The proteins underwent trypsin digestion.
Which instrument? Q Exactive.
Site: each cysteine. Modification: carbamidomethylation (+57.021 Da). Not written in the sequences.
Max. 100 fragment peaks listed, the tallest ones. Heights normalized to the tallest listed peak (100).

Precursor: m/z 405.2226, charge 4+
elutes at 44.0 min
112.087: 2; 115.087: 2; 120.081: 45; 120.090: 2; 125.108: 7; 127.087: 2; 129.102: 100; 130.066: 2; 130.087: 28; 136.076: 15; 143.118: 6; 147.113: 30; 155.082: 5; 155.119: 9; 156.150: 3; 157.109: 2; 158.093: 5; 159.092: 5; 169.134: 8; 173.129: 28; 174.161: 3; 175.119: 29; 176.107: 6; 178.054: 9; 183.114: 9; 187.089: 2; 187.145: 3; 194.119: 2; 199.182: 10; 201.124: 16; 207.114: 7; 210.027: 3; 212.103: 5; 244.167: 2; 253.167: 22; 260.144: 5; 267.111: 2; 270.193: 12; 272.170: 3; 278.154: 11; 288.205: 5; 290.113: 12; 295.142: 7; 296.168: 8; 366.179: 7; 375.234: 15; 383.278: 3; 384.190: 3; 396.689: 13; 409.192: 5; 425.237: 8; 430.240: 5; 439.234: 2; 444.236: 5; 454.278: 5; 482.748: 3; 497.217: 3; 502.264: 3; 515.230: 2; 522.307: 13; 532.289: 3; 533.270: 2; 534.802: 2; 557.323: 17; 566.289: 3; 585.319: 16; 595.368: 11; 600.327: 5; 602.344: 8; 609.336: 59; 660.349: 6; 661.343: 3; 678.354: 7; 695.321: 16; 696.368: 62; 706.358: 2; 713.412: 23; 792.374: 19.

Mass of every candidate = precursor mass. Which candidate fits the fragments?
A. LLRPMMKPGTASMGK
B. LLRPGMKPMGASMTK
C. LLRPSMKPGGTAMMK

C, that is, LLRPSMKPGGTAMMK. Matched b and y ions per candidate: 3 for A, 3 for B and 8 for C.

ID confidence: 99%
Assigned peaks: y1 = 147.113, y2 = 278.154, y3 = 409.192, y7 = 695.321, y8 = 792.374, y8++ = 396.689, y14+++ = 502.264, b3 = 383.278, y1-H2O = 129.102, y1-NH3 = 130.087, y2-H2O = 260.144, a2 = 199.182, imm(R-NH3) = 112.087